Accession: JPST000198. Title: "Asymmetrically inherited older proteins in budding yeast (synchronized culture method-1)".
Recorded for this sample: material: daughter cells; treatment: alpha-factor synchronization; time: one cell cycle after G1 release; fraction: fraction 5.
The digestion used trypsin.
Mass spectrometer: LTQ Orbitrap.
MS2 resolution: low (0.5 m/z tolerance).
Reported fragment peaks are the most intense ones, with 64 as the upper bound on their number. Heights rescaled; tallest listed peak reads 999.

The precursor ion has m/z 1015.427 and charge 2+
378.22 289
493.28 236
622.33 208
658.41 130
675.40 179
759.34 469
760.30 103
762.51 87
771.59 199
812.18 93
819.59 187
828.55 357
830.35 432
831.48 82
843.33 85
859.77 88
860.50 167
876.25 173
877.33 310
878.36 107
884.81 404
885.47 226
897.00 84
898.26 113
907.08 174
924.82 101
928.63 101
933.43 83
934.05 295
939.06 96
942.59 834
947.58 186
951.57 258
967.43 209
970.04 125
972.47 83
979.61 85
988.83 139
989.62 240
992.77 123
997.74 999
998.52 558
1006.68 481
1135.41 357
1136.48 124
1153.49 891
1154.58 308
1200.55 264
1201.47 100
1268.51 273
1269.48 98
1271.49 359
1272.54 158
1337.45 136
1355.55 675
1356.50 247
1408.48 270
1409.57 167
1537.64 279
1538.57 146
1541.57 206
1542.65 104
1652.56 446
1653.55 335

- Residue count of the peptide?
  17 residues long.

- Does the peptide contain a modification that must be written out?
  Yes. Present: carbamidomethylation on C15.

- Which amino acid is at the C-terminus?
  K = lysine.

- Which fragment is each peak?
  * 378.22 = y3
* 493.28 = y4
* 622.33 = y5
* 658.41 = b5-NH3
* 675.40 = b5
* 759.34 = y6
* 760.30 = y6 isotope
* 762.51 = b6 or y13-H2O 2+
* 771.59 = y13 2+
* 828.55 = y14 2+
* 830.35 = y7
* 831.48 = y7 isotope
* 860.50 = b7-NH3
* 877.33 = b7
* 878.36 = b7 isotope
* 884.81 = y15 2+
* 907.08 = b15 2+
* 967.43 = y8
* 1006.68 = prec-H2O 2+
* 1153.49 = y10
* 1154.58 = y10 isotope
* 1200.55 = b10
* 1201.47 = b10 isotope
* 1268.51 = y11
* 1269.48 = y11 isotope
* 1271.49 = b11
* 1272.54 = b11 isotope
* 1355.55 = y12
* 1356.50 = y12 isotope
* 1408.48 = b12
* 1409.57 = b12 isotope
* 1537.64 = b13
* 1538.57 = b13 isotope
* 1541.57 = y13
* 1542.65 = y13 isotope
* 1652.56 = b14
* 1653.55 = b14 isotope

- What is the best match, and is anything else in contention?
  FNLNWSDEGHAHEDC(cam)AK
Reliability: 99%